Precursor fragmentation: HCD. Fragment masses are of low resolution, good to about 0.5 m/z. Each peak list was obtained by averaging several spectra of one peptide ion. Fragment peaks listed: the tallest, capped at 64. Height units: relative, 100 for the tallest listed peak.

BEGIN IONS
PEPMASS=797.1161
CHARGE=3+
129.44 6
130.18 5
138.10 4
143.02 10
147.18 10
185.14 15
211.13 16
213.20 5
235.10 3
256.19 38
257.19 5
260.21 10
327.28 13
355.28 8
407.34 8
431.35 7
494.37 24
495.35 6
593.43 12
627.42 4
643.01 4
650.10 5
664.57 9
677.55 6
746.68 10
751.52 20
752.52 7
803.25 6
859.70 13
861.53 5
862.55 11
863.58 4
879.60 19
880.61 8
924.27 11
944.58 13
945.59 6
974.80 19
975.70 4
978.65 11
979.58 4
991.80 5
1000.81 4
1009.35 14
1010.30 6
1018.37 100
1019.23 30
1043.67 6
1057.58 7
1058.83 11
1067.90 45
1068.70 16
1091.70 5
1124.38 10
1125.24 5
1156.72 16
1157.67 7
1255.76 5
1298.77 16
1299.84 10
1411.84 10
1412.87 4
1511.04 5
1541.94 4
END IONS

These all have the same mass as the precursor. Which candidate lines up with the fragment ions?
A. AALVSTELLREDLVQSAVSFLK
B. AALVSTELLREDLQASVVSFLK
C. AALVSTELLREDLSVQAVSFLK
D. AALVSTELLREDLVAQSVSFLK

Answer: A
b and y ion matches: 28 for A, 23 for B, 25 for C and 25 for D.

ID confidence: 99%
Peak labels: 147.18 (y1 +K), 260.21 (y2 +L), 407.34 (y3 +F), 494.37 (y4 +S), 593.43 (y5 +V), 664.57 (y6 +A), 751.52 (y7 +S), 879.60 (y8 +Q), 978.65 (y9 +V), 1091.70 (y10 +L), 746.68 (y13(2+) +RED), 803.25 (y14(2+) +L), 859.70 (y15(2+) +L), 924.27 (y16(2+) +E), 974.80 (y17(2+) +T), 1018.37 (y18(2+) +S), 1067.90 (y19(2+) +V), 1124.38 (y20(2+) +L), 143.02 (b2 +AA), 256.19 (b3 +L), 355.28 (b4 +V), 1298.77 (b12), 1411.84 (b13 +L), 1511.04 (b14 +V), 130.18 (y1-NH3), 861.53 (y8-H2O), 862.55 (y8-NH3), 1009.35 (y18-H2O(2+)), 1058.83 (y19-H2O(2+)), 327.28 (a4), 495.35 (y4 iso1), 752.52 (y7 iso1), 979.58 (y9 iso1), 1299.84 (b12 iso1), 1412.87 (b13 iso1)